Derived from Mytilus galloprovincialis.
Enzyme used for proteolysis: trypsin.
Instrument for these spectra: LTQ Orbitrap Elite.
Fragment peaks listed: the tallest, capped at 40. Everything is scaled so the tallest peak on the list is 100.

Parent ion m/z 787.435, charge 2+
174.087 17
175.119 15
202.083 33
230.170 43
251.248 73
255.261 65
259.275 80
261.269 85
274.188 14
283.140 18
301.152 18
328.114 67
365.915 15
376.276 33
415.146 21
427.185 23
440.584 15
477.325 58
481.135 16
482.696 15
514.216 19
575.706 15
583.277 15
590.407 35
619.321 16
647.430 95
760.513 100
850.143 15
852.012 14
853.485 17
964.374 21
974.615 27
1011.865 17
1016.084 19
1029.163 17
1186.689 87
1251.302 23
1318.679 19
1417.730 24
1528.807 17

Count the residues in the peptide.
13 residues long.

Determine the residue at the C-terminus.
Lysine [K].

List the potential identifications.
  NSVSPDDVLGLTK(tmt) 99%

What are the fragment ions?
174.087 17 a2
175.119 15 n/a
202.083 33 b2
230.170 43 cleaved tag
251.248 73 n/a
255.261 65 n/a
259.275 80 n/a
261.269 85 n/a
274.188 14 n/a
283.140 18 b3-18
301.152 18 b3
328.114 67 internal PDD
365.915 15 n/a
376.276 33 y1
415.146 21 internal SPDD
427.185 23 internal PDDV
440.584 15 n/a
477.325 58 y2
481.135 16 n/a
482.696 15 n/a
514.216 19 n/a
575.706 15 n/a
583.277 15 n/a
590.407 35 y3
619.321 16 n/a
647.430 95 y4
760.513 100 y5
850.143 15 n/a
852.012 14 n/a
853.485 17 n/a
964.374 21 n/a
974.615 27 y7
1011.865 17 n/a
1016.084 19 n/a
1029.163 17 n/a
1186.689 87 y9
1251.302 23 n/a
1318.679 19 n/a
1417.730 24 n/a
1528.807 17 n/a